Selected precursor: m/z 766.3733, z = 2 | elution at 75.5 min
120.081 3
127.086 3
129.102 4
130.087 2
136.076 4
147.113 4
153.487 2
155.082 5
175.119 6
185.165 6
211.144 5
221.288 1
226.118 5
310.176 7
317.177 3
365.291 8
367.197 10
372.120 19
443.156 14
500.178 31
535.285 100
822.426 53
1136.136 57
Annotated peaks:
147.113,y1 +K
310.176,y2 +Y
367.197,y3 +G
535.285,y5 +PA
822.426,y8 +SSL
372.120,b3 +C[+39.9949]DL
443.156,b4 +A
500.178,b5 +G
129.102,y1-18
130.087,y1-17
127.086,internal GP-28
155.082,internal GP
211.144,internal PL
226.118,internal AGP
136.076,immonium Y
What it could be: {"C[+39.9949]DLAGPLSSLPAGYK": "medium, 70%", "other": "very low, 30%"}
Observed mass: 1530.732 Da

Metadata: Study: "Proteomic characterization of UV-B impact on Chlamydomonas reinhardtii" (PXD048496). The sample was obtained from Chlamydomonas reinhardtii. Sample details: material: cells, membrane-enriched pellet; treatment: control (UV-B blocked); time: 16 h; medium: High Salt Medium. Protease used: trypsin. Mass spectrometer used: Q Exactive HF.